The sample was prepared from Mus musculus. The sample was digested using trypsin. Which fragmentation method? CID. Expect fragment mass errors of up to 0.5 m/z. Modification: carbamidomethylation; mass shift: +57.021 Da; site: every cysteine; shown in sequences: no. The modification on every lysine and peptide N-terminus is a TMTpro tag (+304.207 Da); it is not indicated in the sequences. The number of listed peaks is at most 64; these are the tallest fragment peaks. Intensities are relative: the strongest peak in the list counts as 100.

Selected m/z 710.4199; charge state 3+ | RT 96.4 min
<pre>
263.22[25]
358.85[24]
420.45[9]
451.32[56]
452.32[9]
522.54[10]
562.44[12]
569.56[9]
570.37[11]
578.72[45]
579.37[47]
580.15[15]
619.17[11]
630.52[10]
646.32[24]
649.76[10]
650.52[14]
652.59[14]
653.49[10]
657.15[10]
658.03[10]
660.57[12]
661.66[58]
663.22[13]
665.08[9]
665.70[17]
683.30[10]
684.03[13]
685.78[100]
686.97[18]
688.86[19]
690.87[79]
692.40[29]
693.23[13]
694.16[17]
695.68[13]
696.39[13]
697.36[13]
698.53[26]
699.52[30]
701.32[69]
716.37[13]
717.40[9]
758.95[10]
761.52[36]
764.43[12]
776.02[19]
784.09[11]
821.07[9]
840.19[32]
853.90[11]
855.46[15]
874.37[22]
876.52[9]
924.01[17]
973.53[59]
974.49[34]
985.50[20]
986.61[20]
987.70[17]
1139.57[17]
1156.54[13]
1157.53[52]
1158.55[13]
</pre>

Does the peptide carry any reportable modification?
No, there is none to report.

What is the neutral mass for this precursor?
Multiplying (m/z − 1.00728) by 3 gives a neutral mass of 2128.238 Da.

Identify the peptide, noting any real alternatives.
  DILDIVPTEIHQK [0.99]

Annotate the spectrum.
973.53 b6 | 451.32 y1 | 579.37 y2 | 578.72 y7²⁺ | 761.52 b4 | 974.49 b6 13C | 840.19 b12²⁺ | 646.32 b3 | 358.85 y3²⁺ | 776.02 b11²⁺ | 1139.57 y7-NH3 | 855.46 y12²⁺ | 1156.54 y7 | 716.37 y3 | 452.32 y1 13C

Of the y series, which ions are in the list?
y1, y2, y3, y7 and y12.

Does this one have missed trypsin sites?
None.

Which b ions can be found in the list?
b3, b4, b6, b11 and b12.

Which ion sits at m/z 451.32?
m/z 451.32 represents y1, namely the last residue (K), charge 1+.